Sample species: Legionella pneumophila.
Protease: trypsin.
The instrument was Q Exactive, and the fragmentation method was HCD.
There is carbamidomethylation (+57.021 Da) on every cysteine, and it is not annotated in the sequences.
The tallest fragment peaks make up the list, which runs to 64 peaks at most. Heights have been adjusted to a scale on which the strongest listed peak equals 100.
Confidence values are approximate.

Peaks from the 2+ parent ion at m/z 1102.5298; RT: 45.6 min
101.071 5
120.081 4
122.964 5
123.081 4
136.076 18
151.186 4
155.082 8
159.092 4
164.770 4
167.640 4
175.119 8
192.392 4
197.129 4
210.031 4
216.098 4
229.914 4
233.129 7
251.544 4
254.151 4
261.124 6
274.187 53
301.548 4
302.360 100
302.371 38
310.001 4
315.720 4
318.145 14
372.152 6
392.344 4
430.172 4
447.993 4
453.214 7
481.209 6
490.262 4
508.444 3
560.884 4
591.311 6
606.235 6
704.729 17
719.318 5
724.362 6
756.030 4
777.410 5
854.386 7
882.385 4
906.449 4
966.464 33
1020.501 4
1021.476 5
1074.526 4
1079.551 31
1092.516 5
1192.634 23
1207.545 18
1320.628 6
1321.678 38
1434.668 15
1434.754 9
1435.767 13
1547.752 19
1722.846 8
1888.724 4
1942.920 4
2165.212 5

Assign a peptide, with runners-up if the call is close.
{"AQGDWVLNLDADESVSSELR": "firm"}

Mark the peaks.
y1 at 175.12 | y5 at 591.31 | y7 at 777.41 | y8 at 906.45 | y9 at 1021.48 | y10 at 1092.52 | y11 at 1207.55 | y12 at 1320.63 | y13 at 1434.67 | y14 at 1547.75 | b4 at 372.15 | Q immonium at 101.07 | W immonium at 159.09

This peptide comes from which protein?
Glycosyltransferase family 2 protein (JBJ86_11290, A0A378K438), residues 69 to 88; number of other genes with the same peptide: 1.

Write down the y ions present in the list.
y1, y5, y7, y8, y9, y10, y11, y12, y13 and y14.

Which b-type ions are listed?
b4.